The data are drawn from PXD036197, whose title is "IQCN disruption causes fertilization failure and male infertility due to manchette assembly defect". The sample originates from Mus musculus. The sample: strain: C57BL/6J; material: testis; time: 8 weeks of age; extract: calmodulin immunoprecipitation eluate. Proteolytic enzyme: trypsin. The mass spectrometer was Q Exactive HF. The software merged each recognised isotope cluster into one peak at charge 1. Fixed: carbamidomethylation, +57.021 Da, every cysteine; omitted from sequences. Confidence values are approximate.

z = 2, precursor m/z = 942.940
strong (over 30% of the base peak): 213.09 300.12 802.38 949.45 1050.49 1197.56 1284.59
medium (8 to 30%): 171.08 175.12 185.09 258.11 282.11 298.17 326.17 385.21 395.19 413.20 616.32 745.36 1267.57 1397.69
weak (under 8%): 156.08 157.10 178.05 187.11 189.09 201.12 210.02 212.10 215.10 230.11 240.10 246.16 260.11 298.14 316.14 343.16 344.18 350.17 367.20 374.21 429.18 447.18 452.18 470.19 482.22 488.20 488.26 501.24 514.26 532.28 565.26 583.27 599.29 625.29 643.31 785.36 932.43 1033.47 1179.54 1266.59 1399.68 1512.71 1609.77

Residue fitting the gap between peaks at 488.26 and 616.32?
A residue mass of 128.06, that of glutamine (Q), matches the observed gap of 128.06.

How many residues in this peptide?
Length: 17 residues.

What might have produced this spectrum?
1) STSPDISFTFGEQNQAR (almost certain)

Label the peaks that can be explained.
157.10 int(SP-CO), 171.08 b2-H2O, 175.12 y1, 185.09 int(SP), 189.09 b2, 201.12 int(IS), 213.09 int(PD), 246.16 y2, 258.11 b3-H2O, 282.11 int(SPD-H2O), 300.12 int(SPD), 326.17 int(PDI), 374.21 y3, 413.20 int(SPDI), 470.19 b5-H2O, 488.20 b5, 488.26 y4, 583.27 b6-H2O, 599.29 y10 2+, 616.32 y5, 745.36 y6, 785.36 y7-NH3, 802.38 y7, 932.43 y8-NH3, 949.45 y8, 1033.47 y9-NH3, 1050.49 y9, 1179.54 y10-H2O, 1197.56 y10, 1266.59 y11-H2O, 1267.57 y11-NH3, 1284.59 y11, 1397.69 y12, 1512.71 y13, 1609.77 y14

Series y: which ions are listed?
y1, y2, y3, y4, y5, y6, y7, y8, y9, y10, y11, y12, y13 and y14.